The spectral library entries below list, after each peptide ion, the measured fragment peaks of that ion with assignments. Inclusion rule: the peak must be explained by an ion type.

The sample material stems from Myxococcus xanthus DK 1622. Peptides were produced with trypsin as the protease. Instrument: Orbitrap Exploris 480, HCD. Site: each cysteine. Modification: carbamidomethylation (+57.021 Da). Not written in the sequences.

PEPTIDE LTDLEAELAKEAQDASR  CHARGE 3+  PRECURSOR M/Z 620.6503
823.403 [100] y(15)^2+
873.930 [69] y(16)^2+
709.351 [48] y(13)^2+
644.829 [36] y(12)^2+
776.353 [30] y(7)
765.892 [29] y(14)^2+
975.483 [26] y(9)
330.168 [24] b(3)
904.449 [20] y(8)
647.314 [16] y(6)
488.251 [15] y(9)^2+
312.156 [14] b(3)-H2O
333.188 [13] y(3)
1088.568 [12] y(10)
609.310 [10] y(11)^2+
700.338 [9] y(13)-H2O^2+
544.793 [8] y(10)^2+
358.160 [8] internal DLE
448.215 [8] y(4)
576.273 [7] y(5)
814.399 [7] y(15)-H2O^2+
Confidence in the match: 0.99

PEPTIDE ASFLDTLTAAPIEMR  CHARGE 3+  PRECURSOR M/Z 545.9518
645.340 [100] y(5)
323.173 [43] y(5)^2+
716.381 [23] y(6)
787.412 [20] y(7)
888.459 [17] y(8)
306.158 [12] y(2)
548.287 [11] y(4)
435.202 [11] y(3)
288.134 [9] b(3)-H2O
635.307 [8] b(6)
831.428 [7] b(8)-H2O
358.689 [7] y(6)^2+
419.229 [5] b(4)
Confidence in the match: 0.99

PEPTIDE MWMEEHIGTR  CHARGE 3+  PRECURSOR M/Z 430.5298
486.732 [100] y(8)^2+
446.273 [95] y(4)
333.189 [92] y(3)
290.132 [86] a(2)
571.258 [69] y(9)-NH3^2+
841.419 [62] y(7)
712.378 [48] y(6)
579.772 [33] y(9)^2+
421.213 [25] y(7)^2+
292.171 [24] y(5)^2+
972.460 [22] y(8)
Confidence in the match: 0.99